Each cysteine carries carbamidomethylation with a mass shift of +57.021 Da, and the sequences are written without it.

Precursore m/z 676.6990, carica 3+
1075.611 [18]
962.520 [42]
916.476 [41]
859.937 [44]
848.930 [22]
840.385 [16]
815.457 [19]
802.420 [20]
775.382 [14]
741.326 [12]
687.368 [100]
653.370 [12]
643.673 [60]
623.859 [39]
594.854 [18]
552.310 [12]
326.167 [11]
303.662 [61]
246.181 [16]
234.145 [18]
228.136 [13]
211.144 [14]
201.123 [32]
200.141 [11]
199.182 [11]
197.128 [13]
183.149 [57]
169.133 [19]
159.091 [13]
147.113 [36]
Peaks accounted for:
- y6, 687.368
- y16 3+, 643.673
- internal PL-CO, 183.149
- y14 2+, 859.937
- y8, 962.520
- y15 2+, 916.476
- y1, 147.113
- internal IS, 201.123
- y13 2+, 802.420
- a2, 169.133
- y7, 815.457
- y10 2+, 594.854
- y9, 1075.611
- y2, 234.145
- b7, 840.385
- internal PL, 211.144
- immonium W, 159.091
- b2, 197.128
- internal NI, 228.136
- internal PLD, 326.167
- internal NI-CO, 200.141
Top hit: VPLDNWDILFKPENISK
P(correct): 0.50
Other candidates: VPLDNWDILFKPENLSK (0.50)
The sequence fits with Ile and with Leu.
Measured neutral mass: 2027.075 Da

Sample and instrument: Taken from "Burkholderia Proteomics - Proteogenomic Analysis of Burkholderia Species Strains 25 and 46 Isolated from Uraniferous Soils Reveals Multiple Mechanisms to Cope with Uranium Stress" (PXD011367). The sample analysed here came from Burkholderia sp. H5.7(2011). Cell pellets lysed in SDS buffer with freeze-thaw and bead beating; SDS-PAGE lanes cut into four sections, in-gel trypsin digestion; nanoLC C18 60 min gradient, Q Exactive HF data-dependent MS/MS; three technical replicates. Conditions of this sample: strain: SRS-46; genome: SAMN08567954; material: cells; treatment: uranyl nitrate; dose: 1000 µM uranium; time: 1 day; medium: 4 M medium with 0.04% yeast extract. Digested with trypsin.